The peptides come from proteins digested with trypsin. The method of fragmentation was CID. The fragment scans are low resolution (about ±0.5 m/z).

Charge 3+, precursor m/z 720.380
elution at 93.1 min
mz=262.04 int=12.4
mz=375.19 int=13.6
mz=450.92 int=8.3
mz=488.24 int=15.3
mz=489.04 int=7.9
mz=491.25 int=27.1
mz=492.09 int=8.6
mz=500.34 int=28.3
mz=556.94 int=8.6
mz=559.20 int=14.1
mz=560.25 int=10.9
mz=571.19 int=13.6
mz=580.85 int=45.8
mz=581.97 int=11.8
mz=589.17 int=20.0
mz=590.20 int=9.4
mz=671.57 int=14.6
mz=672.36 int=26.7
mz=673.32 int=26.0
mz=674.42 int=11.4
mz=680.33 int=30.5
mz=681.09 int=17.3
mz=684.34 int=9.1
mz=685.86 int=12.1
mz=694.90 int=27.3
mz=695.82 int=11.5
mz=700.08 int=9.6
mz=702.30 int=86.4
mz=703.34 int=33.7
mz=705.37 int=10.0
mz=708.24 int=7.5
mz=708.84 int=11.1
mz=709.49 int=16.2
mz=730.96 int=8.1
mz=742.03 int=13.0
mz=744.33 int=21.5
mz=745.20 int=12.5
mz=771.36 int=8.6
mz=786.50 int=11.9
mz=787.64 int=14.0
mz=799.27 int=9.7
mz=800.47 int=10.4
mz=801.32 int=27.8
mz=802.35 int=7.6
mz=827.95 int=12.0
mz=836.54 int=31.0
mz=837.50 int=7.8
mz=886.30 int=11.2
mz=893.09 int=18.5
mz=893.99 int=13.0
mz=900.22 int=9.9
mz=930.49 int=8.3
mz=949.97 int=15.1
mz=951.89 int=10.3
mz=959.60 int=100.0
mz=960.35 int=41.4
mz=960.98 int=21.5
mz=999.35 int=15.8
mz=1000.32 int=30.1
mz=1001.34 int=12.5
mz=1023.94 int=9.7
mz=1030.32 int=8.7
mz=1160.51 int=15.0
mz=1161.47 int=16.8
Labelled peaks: 262.04 y2+ | 375.19 y3+ | 450.92 b7++ | 488.24 y4+ | 500.34 b8++ | 559.20 y5+ | 580.85 y10++ | 672.36 y6+ | 685.86 b11-H2O++ | 694.90 b11++ | 744.33 b12++ | 771.36 y7+ or a6+ | 799.27 b6+ | 836.54 b14++ | 893.09 b15++ | 930.49 y16++ | 949.97 b16++ | 1000.32 y9+ | 1001.34 y9+ 13C | 1160.51 y10+
Call: [Carbamidomethyl]-IEKELETVC[Carbamidomethyl]NDVLALLDK
Confidence: tentative
Other possibilities: IE[Carbamidomethyl]KELETVC[Carbamidomethyl]NDVLALLDK, doubtful
Same sequence; the site is what is uncertain.
Neutral mass: 2158.118 Da